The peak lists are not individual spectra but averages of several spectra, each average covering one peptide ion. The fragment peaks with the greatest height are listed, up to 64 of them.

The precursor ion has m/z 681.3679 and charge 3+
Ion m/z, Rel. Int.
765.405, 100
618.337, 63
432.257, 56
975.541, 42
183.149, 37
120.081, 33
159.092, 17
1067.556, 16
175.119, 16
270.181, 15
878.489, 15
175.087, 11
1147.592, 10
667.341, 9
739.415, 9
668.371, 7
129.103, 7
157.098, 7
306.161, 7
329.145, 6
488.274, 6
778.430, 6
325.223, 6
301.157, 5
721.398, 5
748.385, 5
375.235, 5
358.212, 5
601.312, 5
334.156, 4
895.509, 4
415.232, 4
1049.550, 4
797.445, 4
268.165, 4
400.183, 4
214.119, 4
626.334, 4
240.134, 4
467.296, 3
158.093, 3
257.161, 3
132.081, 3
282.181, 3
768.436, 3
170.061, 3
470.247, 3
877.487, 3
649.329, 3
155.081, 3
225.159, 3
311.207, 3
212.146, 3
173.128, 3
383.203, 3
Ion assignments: imm(F) = 120.081, a2 = 129.103, internal GP = 155.081, b2 = 157.098, y1-NH3 = 158.093, imm(W) = 159.092, y1 = 175.119, internal GVG = 214.119, y2-NH3 = 257.161, internal GPL = 268.165, b3 = 270.181, internal PLA = 282.181, y5-NH3^2 = 301.157, internal FW-CO = 306.161, internal GVGD = 329.145, internal FW = 334.156, y3-NH3 = 358.212, y3 = 375.235, y6^2 = 383.203, y4-NH3 = 415.232, y4 = 432.257, y8^2 = 488.274, y5-NH3 = 601.312, y5 = 618.337, b8 = 739.415, y6-NH3 = 748.385, y6 = 765.405, b9-H2O = 778.430, y7 = 878.489, b10 = 895.509, y8 = 975.541, b12-H2O = 1049.550, b12 = 1067.556, y10 = 1147.592
What it could be:
1) VGLMGPLAGVGDPIFWGTVR (99%)
Modified residues: none | Elemental formula: C95H148N24O24S | Monoisotopic mass: 2041.0819 Da | Cleavages seen: 11 of 19 | Protein: PTS system mannose-specific EIID component (manZ, P69805) | Position in protein: 109-128 | Protein's organism: Escherichia coli

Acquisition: Sample source (organism): Escherichia coli. The peptide ions were fragmented by HCD.